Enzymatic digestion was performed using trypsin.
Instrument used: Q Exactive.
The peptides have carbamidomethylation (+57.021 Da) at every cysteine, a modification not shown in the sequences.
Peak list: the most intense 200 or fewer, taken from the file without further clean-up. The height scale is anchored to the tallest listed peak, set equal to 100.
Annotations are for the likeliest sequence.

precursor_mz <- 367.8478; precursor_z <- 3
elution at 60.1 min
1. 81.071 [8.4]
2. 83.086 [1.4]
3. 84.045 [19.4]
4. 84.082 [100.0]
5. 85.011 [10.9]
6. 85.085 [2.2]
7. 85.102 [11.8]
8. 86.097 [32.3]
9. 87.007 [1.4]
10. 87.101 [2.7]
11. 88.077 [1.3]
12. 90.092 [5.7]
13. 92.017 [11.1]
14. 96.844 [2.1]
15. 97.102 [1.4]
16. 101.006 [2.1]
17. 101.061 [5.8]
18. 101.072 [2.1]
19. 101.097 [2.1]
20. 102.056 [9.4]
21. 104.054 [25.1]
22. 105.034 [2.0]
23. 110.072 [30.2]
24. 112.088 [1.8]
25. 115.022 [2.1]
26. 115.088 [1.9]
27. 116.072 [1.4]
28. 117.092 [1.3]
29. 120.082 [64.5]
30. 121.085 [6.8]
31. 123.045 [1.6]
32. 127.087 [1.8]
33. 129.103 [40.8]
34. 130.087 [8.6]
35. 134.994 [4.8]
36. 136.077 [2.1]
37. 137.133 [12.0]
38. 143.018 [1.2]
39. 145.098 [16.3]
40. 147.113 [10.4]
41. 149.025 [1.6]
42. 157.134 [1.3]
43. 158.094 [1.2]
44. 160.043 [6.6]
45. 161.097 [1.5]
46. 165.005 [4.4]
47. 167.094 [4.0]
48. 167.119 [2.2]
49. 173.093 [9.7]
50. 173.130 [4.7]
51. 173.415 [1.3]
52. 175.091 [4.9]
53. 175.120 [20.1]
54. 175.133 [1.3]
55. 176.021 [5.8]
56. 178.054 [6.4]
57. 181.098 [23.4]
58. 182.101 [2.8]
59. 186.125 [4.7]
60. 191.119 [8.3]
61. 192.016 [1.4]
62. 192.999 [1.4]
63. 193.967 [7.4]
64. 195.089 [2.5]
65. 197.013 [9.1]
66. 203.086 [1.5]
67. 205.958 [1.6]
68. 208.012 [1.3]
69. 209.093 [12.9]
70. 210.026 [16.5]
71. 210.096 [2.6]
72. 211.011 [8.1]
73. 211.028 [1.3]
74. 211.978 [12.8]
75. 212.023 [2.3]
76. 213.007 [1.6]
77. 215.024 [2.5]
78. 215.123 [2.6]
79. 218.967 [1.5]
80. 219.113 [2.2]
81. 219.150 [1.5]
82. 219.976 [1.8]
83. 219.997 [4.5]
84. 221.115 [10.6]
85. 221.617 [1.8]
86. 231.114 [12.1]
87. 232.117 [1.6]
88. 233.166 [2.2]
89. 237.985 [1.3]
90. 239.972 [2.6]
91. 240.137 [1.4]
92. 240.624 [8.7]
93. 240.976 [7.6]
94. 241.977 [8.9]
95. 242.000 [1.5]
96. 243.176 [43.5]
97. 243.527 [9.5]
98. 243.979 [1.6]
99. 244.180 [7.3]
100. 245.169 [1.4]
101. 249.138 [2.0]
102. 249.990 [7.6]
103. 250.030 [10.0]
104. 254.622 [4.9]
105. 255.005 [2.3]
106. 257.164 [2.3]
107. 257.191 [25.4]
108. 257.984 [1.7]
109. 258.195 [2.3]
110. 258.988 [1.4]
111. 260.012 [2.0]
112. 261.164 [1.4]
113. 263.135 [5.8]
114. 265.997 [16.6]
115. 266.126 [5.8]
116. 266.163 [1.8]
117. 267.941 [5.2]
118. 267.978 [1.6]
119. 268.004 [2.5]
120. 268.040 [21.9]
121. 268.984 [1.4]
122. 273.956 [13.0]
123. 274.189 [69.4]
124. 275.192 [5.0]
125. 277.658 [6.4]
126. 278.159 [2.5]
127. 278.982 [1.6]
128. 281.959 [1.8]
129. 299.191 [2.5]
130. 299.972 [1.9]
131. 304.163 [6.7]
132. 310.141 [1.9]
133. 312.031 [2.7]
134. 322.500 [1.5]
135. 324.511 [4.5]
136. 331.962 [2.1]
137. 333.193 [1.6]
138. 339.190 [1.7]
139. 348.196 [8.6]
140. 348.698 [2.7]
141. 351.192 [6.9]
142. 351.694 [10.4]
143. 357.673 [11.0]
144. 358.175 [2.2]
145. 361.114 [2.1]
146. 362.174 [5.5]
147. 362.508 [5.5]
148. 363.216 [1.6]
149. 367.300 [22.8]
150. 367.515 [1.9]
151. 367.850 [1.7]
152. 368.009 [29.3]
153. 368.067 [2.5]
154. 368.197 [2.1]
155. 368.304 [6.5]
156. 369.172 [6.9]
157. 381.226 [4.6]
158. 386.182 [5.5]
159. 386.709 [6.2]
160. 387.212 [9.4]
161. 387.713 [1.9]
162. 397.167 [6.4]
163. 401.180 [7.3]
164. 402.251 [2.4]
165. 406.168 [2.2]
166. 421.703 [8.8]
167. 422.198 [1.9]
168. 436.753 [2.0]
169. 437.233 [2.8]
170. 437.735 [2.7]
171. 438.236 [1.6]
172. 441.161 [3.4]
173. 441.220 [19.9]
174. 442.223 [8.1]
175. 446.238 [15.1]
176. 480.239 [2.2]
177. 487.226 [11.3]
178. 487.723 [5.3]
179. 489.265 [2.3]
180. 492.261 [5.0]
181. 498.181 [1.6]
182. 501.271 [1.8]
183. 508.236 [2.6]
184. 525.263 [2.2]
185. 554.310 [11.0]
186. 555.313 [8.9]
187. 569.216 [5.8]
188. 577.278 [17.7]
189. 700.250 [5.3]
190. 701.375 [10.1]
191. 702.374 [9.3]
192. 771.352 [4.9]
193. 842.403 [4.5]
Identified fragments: imm K-NH3 84.082 | imm K-NH3 M+1 85.085 | imm M 104.054 | imm H 110.072 | imm R-NH3 112.088 | y1-NH3 158.094 | y1 175.120 | b5-NH3^2 254.622 | y2-NH3 257.164 | b5^2 263.135 | AGH internal 266.126 | y2 274.189 | y2 M+1 275.192 | y6^2 357.673 | y6^2 M+1 358.175 | p-NH3^3 362.174 | p-NH3^3 M+1 362.508 | p^3 367.850 | y7^2 386.182 | MAGH internal 397.167 | b8-NH3^2 406.168 | y8^2 421.703 | y4 446.238 | y9^2 487.226 | b5-NH3 508.236 | b5 525.263 | y5 577.278 | y8 842.403
Leading candidate: KMAGHMGDVR (confident)
PTMs: none
Monoisotopic mass: 1100.5219 Da
Matched intensity: 27%
Bonds covered: 8 of 9
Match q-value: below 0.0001
Precursor neutral mass: 1100.522 Da